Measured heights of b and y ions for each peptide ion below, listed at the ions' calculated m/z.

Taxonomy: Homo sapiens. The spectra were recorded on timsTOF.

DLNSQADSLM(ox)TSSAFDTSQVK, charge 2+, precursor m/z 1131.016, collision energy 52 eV
343.16 100 b(3)
461.27 53 y(4)
558.25 86 b(5)
562.32 51 y(5)
629.29 73 b(6)
831.35 63 b(8)
944.43 51 b(9)
982.48 37 y(9)
1069.52 52 y(10)
1091.47 90 b(10)
1279.55 73 b(12)
1317.60 88 y(12)

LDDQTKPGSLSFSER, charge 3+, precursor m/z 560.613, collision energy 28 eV
391.19 61 y(3)
490.25 100 y(9)^2
726.36 58 y(13)^2
738.38 46 y(6)
783.87 76 y(14)^2
825.41 27 y(7)
942.45 56 b(9)
1142.57 63 b(11)

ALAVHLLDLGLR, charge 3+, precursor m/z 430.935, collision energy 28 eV
288.20 74 y(2)
345.22 69 y(3)
458.31 36 y(4)
468.78 62 y(8)^2
492.29 40 b(5)
518.32 100 y(9)^2
553.84 63 y(10)^2
573.34 83 y(5)
686.42 46 y(6)
799.50 61 y(7)
936.56 17 y(8)

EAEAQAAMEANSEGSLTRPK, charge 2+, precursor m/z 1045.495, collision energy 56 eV
330.13 47 b(3)
501.31 19 y(4)
529.23 74 b(5)
600.26 22 b(6)
614.40 48 y(5)
671.30 28 b(7)
758.45 43 y(7)
802.34 38 b(8)
887.49 38 y(8)
931.38 50 b(9)
974.53 69 y(9)
1088.57 100 y(10)
1159.61 35 y(11)
1288.65 69 y(12)
1419.69 69 y(13)

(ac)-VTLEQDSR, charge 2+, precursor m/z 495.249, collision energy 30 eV
243.13 27 b(2)
262.15 52 y(2)
356.22 21 b(3)
377.18 22 y(3)
728.35 13 b(6)
747.36 100 y(6)

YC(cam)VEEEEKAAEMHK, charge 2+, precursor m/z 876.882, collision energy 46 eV
324.10 100 b(2)
415.21 64 y(3)
423.17 22 b(3)
615.29 69 y(5)
686.33 82 y(6)
810.30 33 b(6)
943.47 73 y(8)
1201.55 55 y(10)
1330.59 50 y(11)

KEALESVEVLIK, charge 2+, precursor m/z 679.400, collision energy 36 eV
260.20 42 y(2)
329.18 59 b(3)
373.28 100 y(3)
442.27 41 b(4)
472.35 41 y(4)
571.31 41 b(5)
601.39 44 y(5)
658.34 47 b(6)
700.46 46 y(6)
757.41 33 b(7)
886.45 13 b(8)
916.53 27 y(8)
985.52 39 b(9)
1029.62 46 y(9)
1098.60 7 b(10)
1100.66 61 y(10)
1229.70 57 y(11)

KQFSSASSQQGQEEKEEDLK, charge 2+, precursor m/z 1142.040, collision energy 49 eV
260.20 100 y(2)
578.29 68 b(5)
633.31 77 y(5)
649.33 24 b(6)
890.45 63 y(7)

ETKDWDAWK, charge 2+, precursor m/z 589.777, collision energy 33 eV
333.19 6 y(2)
404.23 44 y(3)
705.34 35 y(5)
775.33 45 b(6)
820.36 100 y(6)
846.36 32 b(7)
948.46 50 y(7)

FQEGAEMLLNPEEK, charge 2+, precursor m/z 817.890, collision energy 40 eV
276.13 39 b(2)
405.18 41 b(3)
462.20 55 b(4)
502.25 37 y(4)
533.24 47 b(5)
616.29 100 y(5)
662.28 27 b(6)
729.38 26 y(6)
793.32 24 b(7)
842.46 18 y(7)
906.40 29 b(8)
973.50 25 y(8)
1019.49 65 b(9)
1102.54 27 y(9)
1133.53 17 b(10)
1173.58 35 y(10)
1230.60 54 y(11)
1359.65 37 y(12)
1487.70 60 y(13)

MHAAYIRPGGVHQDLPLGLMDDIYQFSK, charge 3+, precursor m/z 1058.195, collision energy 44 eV
269.11 61 b(2)
763.88 100 y(13)^2
767.37 94 b(14)^2
823.91 42 b(15)^2
843.43 38 b(7)
928.98 70 b(17)^2
1259.60 71 y(10)

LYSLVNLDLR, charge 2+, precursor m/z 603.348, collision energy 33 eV
277.15 61 b(2)
288.20 24 y(2)
364.19 83 b(3)
477.27 42 b(4)
516.31 92 y(4)
630.36 74 y(5)
690.38 23 b(6)
729.43 100 y(6)
842.51 72 y(7)
929.54 100 y(8)
1092.60 35 y(9)

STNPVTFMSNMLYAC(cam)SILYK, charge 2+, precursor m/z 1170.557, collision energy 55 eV
310.18 87 y(2)
400.18 100 b(4)
423.26 67 y(3)
499.25 73 b(5)
600.30 90 b(6)
623.38 72 y(5)
747.37 65 b(7)
783.41 61 y(6)
854.44 23 y(7)
878.41 60 b(8)
965.44 96 b(9)
1017.51 9 y(8)
1130.59 38 y(9)
1375.67 13 y(11)
1462.71 53 y(12)
1593.75 41 y(13)

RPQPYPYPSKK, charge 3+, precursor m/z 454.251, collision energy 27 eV
362.24 80 y(3)
382.22 100 b(3)
459.29 53 y(4)
642.34 56 b(5)
719.41 62 y(6)
902.45 13 b(7)